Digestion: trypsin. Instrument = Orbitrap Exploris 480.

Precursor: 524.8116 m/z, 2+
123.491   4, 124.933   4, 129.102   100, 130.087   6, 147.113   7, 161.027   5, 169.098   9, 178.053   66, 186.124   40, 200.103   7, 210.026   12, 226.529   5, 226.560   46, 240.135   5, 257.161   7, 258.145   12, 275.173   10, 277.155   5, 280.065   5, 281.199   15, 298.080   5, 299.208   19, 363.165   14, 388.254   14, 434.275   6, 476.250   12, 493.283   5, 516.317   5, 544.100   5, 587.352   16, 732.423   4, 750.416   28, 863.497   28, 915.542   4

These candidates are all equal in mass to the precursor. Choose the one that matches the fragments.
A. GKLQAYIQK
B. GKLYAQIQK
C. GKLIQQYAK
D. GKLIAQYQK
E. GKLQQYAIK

GKLYAQIQK, candidate B. Looking at matched b and y ions, we get 7 for A, 9 for B, 5 for C, 6 for D and 5 for E.

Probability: 99%
Explained peaks: 147.113: y1, 275.173: y2, 388.254: y3, 516.317: y4, 587.352: y5, 750.416: y6, 863.497: y7, 186.124: b2, 299.208: b3, 129.102: y1-H2O, 130.087: y1-NH3, 257.161: y2-H2O, 258.145: y2-NH3, 169.098: b2-NH3, 281.199: b3-H2O, 363.165: internal-YAQ, 476.250: internal-LYAQ